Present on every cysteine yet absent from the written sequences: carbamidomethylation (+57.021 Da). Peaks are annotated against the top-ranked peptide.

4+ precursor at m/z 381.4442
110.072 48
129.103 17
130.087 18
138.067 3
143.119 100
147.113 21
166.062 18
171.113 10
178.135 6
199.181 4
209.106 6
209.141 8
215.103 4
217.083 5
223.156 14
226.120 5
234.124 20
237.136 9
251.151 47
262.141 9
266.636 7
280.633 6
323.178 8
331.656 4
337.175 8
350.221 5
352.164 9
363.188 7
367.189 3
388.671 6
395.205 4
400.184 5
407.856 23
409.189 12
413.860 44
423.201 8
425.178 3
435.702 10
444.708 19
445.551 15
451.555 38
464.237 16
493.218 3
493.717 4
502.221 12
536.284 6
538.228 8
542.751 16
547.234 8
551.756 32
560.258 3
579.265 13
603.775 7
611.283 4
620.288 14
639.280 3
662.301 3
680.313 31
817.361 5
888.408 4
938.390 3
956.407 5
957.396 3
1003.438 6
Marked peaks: y1 +K (147.113) | y2 +D (262.141) | y3 +T (363.188) | y4 +T (464.237) | y5 +D (579.265) | y6 +T (680.313) | y7^2+ +H (409.189) | y8 +A (888.408) | y8^2+ (444.708) | y9 +D (1003.438) | y9^2+ (502.221) | y10^2+ +V (551.756) | y11^2+ +H (620.288) | y11^3+ (413.860) | y12^3+ +L (451.555) | y13^4+ +L (367.189) | b2 +GL (171.113) | y1-H2O (129.103) | y1-NH3 (130.087) | y6-H2O (662.301) | y6-H2O^2+ (331.656) | y7-H2O^2+ (400.184) | y8-H2O^2+ (435.702) | y9-H2O^2+ (493.218) | y10-H2O^2+ (542.751) | y11-H2O^2+ (611.283) | a2 (143.119) | int AH (209.106) | int HV-CO (209.141) | int VD (215.103) | int TD (217.083) | int LH-CO (223.156) | int HV (237.136) | int LH (251.151) | int LHV (350.221) | int HVD (352.164) | int HVDA (423.201) | int DAHT (425.178) | imm H (110.072) | y9-H2O^2+ isotope (493.717)
Best hit: GLLHVDAHTDTTDK
Chance of being right: 99%
Calculated mass: 1521.7423 Da | Error: +3.5 ppm | Matched intensity: 78% | Protein: Guanidino acid hydrolase, mitochondrial (AGMAT, Q9BSE5) | Residues: 180-193 | Species: Homo sapiens | Stretches of unproven order: none

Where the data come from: Species of origin: Homo sapiens. The method of fragmentation was HCD.